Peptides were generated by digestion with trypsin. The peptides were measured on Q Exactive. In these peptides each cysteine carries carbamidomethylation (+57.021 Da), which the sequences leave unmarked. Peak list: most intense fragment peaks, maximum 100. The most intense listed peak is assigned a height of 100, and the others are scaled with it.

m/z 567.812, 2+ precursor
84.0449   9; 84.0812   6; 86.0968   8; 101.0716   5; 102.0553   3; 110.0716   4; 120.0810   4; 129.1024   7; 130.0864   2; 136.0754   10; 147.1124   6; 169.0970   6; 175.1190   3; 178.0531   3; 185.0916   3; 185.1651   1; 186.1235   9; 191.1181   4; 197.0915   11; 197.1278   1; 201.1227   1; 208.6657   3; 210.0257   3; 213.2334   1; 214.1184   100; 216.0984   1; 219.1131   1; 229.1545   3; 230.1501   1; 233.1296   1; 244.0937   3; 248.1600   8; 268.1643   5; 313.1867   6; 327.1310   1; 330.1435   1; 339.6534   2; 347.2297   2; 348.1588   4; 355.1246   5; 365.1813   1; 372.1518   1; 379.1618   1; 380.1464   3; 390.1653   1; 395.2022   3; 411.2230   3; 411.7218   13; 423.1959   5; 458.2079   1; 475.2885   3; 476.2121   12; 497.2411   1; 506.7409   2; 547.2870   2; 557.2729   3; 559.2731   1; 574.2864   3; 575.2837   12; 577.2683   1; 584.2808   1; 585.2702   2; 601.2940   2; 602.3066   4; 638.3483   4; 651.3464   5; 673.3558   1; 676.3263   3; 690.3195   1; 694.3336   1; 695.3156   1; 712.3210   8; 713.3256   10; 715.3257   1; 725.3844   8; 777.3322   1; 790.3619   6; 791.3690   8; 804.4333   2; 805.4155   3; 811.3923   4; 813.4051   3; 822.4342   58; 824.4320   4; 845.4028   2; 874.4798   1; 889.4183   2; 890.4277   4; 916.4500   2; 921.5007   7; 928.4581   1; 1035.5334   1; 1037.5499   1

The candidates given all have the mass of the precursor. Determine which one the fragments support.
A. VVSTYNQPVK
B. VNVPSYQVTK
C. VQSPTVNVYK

VNVPSYQVTK, candidate B.

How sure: 99%
Ion assignments: {"84.0449": "imm Q-NH3", "84.0812": "imm K-NH3", "101.0716": "imm Q", "129.1024": "y1-H2O", "130.0864": "y1-NH3", "136.0754": "imm Y", "147.1124": "y1", "185.0916": "internal PS", "186.1235": "a2", "197.0915": "b2-NH3", "197.1278": "internal VP", "201.1227": "internal VT", "214.1184": "b2", "230.1501": "y2-H2O", "248.1600": "y2", "313.1867": "b3", "347.2297": "y3", "379.1618": "internal SYQ", "411.7218": "y7 2+", "475.2885": "y4", "476.2121": "internal PSYQ", "575.2837": "internal PSYQV", "638.3483": "y5", "676.3263": "internal PSYQVT", "725.3844": "y6", "804.4333": "y7-H2O", "805.4155": "y7-NH3", "822.4342": "y7", "921.5007": "y8", "1035.5334": "y9"}